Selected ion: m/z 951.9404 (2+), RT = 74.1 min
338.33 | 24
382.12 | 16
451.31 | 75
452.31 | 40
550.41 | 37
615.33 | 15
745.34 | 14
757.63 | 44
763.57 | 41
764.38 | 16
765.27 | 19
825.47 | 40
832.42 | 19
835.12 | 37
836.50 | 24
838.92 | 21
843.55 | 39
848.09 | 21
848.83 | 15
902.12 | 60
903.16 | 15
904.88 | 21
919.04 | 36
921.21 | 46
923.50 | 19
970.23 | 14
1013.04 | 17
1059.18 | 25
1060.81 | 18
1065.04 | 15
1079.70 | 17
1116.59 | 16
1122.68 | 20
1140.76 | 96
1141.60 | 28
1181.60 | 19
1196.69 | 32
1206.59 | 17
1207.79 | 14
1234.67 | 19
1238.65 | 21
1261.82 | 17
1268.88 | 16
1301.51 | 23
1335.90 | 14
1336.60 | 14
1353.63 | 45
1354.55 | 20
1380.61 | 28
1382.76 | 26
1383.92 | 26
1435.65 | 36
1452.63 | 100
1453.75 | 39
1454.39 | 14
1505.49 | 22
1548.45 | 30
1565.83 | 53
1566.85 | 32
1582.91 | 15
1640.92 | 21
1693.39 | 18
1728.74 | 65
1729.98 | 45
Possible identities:
1. [+27.9949]-YNSQNQSNNQFVLYR (prob. 0.85)
2. something unlisted (prob. 0.15)
Calculated mass: 1901.8656 Da
Error: +0.3 ppm
Bond coverage: 9 of 14
Protein: Kininogen-1 (KNG1, P01042)
Residues: 44-58
Measured neutral mass: 1901.866 Da
Residues whose order the peaks leave open: Y1-Q4, S7-N9
Ions assigned: y2 at 338.33, y3 at 451.31, y4 at 550.41, b6-H2O at 745.34, b6 at 763.57, b6 13C at 764.38, y6 at 825.47, b7-H2O at 832.42, y9-H2O at 1122.68, y9 at 1140.76, y9 13C at 1141.60, b10 at 1206.59, y10 at 1268.88, b11-NH3 at 1336.60, b11 at 1353.63, b11 13C at 1354.55, y11 at 1382.76, y11 13C at 1383.92, b12-NH3 at 1435.65, b12 at 1452.63, b12 13C at 1453.75, b13 at 1565.83, b13 13C at 1566.85, b14 at 1728.74

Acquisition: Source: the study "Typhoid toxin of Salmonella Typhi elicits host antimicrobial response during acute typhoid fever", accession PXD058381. Species: Homo sapiens. The sample: material: blood plasma, immunodepleted of 14 abundant proteins. For digestion, trypsin was used. Mass spectrometer LTQ Orbitrap Elite, fragmentation CID. Expect fragment mass errors of up to 0.5 m/z.